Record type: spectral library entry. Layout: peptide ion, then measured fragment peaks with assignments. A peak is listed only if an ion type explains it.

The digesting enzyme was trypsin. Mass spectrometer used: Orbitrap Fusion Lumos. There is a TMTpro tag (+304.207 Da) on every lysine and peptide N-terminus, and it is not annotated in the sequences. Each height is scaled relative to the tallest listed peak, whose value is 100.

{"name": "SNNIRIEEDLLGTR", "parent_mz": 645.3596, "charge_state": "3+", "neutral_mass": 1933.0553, "mz_values": [158.092, 175.119, 259.139, 276.167, 305.214, 316.161, 333.187, 392.245, 429.245, 445.260, 446.271, 506.289, 559.355, 566.325, 592.820, 620.330, 639.355, 674.383, 688.358, 706.376, 714.892, 733.416, 744.901, 763.400, 785.412, 803.425, 914.458, 932.465, 1045.549, 1184.623, 1297.707, 1411.752], "intensity_values": [12.2, 26.1, 6.8, 3.3, 4.0, 17.0, 9.6, 6.1, 5.3, 15.2, 10.6, 12.9, 83.2, 7.3, 4.2, 29.8, 13.4, 18.1, 100.0, 3.8, 5.9, 4.6, 38.3, 5.2, 4.9, 23.9, 4.6, 29.8, 29.9, 17.5, 3.1, 3.5], "label": ["y(1)-NH3", "y(1)", "y(2)-NH3", "y(2)", "cleaved tag", "y(3)-NH3", "y(3)", "b(1)", "y(4)-NH3", "b(5)^2", "y(4)", "b(2)", "y(5)", "b(7)^2", "y(10)-NH3^2", "b(3)", "precursor-H2O^3", "y(6)", "b(9)^2", "y(12)-NH3^2", "y(12)^2", "b(4)", "b(10)^2", "y(13)-NH3^2", "y(7)-H2O", "y(7)", "y(8)-H2O", "y(8)", "y(9)", "y(10)-NH3", "y(11)-NH3", "y(12)-NH3"]}
Conf.: confident, 99%